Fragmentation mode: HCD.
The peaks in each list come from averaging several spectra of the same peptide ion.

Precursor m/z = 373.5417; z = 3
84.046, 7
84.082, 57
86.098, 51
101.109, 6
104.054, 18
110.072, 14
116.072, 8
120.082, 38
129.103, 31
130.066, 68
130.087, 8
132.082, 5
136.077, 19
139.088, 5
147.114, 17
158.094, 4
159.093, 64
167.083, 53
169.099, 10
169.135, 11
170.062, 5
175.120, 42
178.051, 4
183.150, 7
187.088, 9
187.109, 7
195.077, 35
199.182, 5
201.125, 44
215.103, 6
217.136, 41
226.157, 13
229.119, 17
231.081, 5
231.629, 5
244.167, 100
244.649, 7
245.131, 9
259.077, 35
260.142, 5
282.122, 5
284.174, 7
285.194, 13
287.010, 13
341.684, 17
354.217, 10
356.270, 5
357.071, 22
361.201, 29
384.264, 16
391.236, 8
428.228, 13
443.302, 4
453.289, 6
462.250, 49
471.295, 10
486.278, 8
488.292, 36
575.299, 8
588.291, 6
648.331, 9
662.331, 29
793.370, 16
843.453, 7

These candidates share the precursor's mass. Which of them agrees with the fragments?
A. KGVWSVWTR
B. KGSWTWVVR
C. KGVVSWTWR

C. b and y ions with a match: 6 for A, 1 for B and 8 for C.

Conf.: high, 99%
Ion assignments:
K-NH3 immonium 84.082
a1+ 101.109
y1-NH3+ 158.094
W immonium 159.093
b2-NH3+ 169.099
y1+ 175.120
y3++ 231.629
b3+ 285.194
a4+ 356.270
y2+ 361.201
b4+ 384.264
a5+ 443.302
b5-H2O+ 453.289
y3+ 462.250
b5+ 471.295
y4+ 648.331